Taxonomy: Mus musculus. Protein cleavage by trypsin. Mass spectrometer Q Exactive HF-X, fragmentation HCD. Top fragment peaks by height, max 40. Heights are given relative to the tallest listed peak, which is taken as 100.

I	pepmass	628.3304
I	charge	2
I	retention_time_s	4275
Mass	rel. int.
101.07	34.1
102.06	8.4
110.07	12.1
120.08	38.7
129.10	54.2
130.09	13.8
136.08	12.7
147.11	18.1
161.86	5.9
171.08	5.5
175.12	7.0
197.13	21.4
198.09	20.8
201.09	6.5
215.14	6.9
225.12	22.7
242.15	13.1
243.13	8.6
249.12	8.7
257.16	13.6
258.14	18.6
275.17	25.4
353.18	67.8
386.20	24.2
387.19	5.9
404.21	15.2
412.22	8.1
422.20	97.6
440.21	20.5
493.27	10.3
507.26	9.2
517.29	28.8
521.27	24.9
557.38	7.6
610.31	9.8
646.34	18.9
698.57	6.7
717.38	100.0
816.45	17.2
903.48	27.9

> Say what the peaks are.
y1 at 147.11, y2 at 275.17, y3 at 404.21, y4 at 517.29, y5 at 646.34, y6 at 717.38, y7 at 816.45, y8 at 903.48, b2 at 225.12, b3 at 353.18, b4 at 440.21, b6 at 610.31, y1-H2O at 129.10, y1-NH3 at 130.09, y2-H2O at 257.16, y2-NH3 at 258.14, y3-H2O at 386.20, y3-NH3 at 387.19, y9-H2O²⁺ at 507.26, b4-H2O at 422.20, b5-H2O at 521.27, a2 at 197.13, a4 at 412.22, internal AE at 201.09, internal EL-CO at 215.14, internal LQ at 242.15, internal EL at 243.13, imm(Q) at 101.07, imm(E) at 102.06

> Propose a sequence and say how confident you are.
(pyro)-QLQSVAELEQK 0.99

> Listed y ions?
y1, y2, y3, y4, y5, y6, y7 and y8.

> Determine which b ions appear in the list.
b2, b3, b4 and b6.